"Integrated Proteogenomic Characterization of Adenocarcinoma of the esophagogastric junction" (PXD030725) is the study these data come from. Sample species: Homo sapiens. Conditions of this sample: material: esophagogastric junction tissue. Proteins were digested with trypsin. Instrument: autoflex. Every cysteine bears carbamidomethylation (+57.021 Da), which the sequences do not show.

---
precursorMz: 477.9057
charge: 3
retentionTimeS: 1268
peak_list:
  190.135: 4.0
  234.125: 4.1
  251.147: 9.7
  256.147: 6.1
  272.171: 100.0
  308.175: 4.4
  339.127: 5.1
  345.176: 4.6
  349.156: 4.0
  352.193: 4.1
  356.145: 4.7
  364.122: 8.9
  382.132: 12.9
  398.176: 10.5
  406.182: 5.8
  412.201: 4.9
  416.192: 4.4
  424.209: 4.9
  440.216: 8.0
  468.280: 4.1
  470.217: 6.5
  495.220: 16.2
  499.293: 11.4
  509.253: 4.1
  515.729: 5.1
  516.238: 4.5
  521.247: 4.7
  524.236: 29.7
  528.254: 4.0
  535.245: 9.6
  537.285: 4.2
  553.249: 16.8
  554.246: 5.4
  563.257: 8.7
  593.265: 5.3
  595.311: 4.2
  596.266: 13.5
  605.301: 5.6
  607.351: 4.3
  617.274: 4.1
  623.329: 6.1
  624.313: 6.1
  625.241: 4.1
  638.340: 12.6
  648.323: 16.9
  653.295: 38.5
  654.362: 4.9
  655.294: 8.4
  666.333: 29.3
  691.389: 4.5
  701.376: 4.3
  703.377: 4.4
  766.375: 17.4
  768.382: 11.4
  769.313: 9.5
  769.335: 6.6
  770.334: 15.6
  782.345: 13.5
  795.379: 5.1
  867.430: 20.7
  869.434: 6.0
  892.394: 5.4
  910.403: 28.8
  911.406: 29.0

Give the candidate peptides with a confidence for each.
LHGAWTLHEDPR
Probability: 99%
Runners-up: none

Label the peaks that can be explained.
y2 272.171 | y4 516.238 | y5 653.295 | y6 766.375 | y7 867.430 | y11+++ 440.216 | b2 251.147 | b3 308.175 | b6 666.333 | b6-H2O 648.323 | a6 638.340 | int TLH 352.193 | int HED-H2O 364.122 | int HED 382.132 | int GAWT 416.192 | int LHED 495.220